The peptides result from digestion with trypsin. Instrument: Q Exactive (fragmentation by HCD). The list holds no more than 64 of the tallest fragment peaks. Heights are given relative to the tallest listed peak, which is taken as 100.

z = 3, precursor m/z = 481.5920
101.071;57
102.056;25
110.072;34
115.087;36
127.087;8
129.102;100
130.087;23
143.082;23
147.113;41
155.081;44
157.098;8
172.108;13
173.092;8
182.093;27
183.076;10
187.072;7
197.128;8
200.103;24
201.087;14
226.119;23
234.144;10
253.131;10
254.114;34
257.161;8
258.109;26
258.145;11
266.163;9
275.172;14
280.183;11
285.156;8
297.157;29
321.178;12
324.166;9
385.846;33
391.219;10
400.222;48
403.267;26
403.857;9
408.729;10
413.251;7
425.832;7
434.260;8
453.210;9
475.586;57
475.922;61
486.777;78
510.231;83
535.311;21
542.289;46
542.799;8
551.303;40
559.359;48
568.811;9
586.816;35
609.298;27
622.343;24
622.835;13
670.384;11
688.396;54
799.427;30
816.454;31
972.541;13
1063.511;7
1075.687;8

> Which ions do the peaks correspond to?
a1 at 101.071, Imm-E at 102.056, int(AA-28) at 115.087, y1-18 at 129.102, y1-17 at 130.087, int(AA) at 143.082, y1 at 147.113, int(GV) at 157.098, a2 at 172.108, int(AE-28) at 173.092, b2-18 at 182.093, b2-17 at 183.076, int(EG) at 187.072, b2 at 200.103, int(AE) at 201.087, b3-18 at 253.131, b3-17 at 254.114, y2-18 at 257.161, int(QE) at 258.109, y2-17 at 258.145, y2 at 275.172, y5(2+) at 280.183, int(GVQ) at 285.156, b4-18 at 324.166, y7-17(2+) at 400.222, y3 at 403.267, y7(2+) at 408.729, int(GVKQ) at 413.251, b5-18 at 453.210, precursor-18(3+) at 475.586, precursor-17(3+) at 475.922, y9(2+) at 486.777, b6-18 at 510.231, y10-18(2+) at 542.289, y10(2+) at 551.303, y5 at 559.359, y11(2+) at 586.816, b7-18 at 609.298, y12(2+) at 622.343, y6-18 at 670.384, y6 at 688.396, y7-17 at 799.427, y7 at 816.454, y9 at 972.541

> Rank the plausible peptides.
{"QAAAEGVQEGVKQK": 0.99}

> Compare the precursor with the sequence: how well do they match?
m/z calculated: 481.5914. Resulting error: +1.2 ppm.

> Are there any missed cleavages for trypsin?
Total missed: 1 (after K12).

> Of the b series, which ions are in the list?
b2.